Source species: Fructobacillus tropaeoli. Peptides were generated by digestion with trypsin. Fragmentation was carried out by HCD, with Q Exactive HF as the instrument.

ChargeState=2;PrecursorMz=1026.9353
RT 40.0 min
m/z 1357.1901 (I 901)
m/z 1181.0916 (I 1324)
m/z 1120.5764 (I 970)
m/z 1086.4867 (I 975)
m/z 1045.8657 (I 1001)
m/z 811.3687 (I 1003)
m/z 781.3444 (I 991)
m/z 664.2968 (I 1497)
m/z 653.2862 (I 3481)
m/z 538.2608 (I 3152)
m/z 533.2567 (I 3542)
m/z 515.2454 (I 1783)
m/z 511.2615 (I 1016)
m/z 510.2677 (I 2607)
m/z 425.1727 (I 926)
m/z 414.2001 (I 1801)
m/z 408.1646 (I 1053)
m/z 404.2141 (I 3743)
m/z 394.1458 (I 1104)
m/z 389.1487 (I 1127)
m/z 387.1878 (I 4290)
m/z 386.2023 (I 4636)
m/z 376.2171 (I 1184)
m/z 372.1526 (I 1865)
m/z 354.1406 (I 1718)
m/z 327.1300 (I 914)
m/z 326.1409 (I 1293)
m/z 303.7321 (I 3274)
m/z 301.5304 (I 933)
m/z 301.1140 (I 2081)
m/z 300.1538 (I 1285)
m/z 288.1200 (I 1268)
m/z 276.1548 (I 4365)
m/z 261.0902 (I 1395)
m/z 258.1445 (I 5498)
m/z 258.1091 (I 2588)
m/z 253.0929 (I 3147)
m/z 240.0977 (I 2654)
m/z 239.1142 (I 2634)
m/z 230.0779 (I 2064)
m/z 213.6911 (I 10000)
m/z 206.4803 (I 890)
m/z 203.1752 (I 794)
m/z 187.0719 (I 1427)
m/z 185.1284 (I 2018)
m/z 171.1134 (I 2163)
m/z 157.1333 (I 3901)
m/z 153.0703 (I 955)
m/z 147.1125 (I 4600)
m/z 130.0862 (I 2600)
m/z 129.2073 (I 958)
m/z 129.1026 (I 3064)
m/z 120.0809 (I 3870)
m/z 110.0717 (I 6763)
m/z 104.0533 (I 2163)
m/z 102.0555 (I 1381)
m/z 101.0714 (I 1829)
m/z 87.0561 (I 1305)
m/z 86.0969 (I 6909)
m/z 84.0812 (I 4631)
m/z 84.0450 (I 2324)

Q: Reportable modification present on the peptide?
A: No, there is none to report.

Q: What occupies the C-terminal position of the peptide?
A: Residue: lysine (K).

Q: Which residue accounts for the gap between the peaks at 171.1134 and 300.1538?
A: For a gap of 129.0404, the match is glutamate (E), with residue mass 129.0426.

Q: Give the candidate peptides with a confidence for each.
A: IGETHDGASQMDFMEQEK
How sure: very high, 99%

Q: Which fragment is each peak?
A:
* 84.0450 = immonium E-H2O
* 84.0812 = immonium K-NH3
* 86.0969 = immonium L/I
* 101.0714 = immonium Q
* 102.0555 = immonium E
* 104.0533 = immonium M
* 110.0717 = immonium H
* 120.0809 = immonium F
* 129.1026 = y1-H2O
* 130.0862 = y1-NH3
* 147.1125 = y1
* 171.1134 = b2
* 187.0719 = int(GE)
* 239.1142 = int(TH)
* 240.0977 = int(EQ-H2O)
* 253.0929 = int(HD)
* 258.1091 = int(EQ)
* 258.1445 = y2-H2O
* 261.0902 = int(ME)
* 276.1548 = y2
* 288.1200 = int(GET)
* 300.1538 = b3
* 354.1406 = int(THD)
* 386.2023 = y3-H2O
* 387.1878 = y3-NH3
* 389.1487 = int(MEQ)
* 404.2141 = y3
* 510.2677 = a5
* 515.2454 = y4-H2O
* 533.2567 = y4
* 538.2608 = b5
* 653.2862 = b6
* 664.2968 = y5
* 781.3444 = b8
* 811.3687 = y6

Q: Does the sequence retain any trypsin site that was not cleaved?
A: No.

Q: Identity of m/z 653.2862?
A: You are looking at b6 at m/z 653.2862, which corresponds to the first 6 residues (IGETHD), charge 1+.

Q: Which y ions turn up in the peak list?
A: y1, y2, y3, y4, y5 and y6.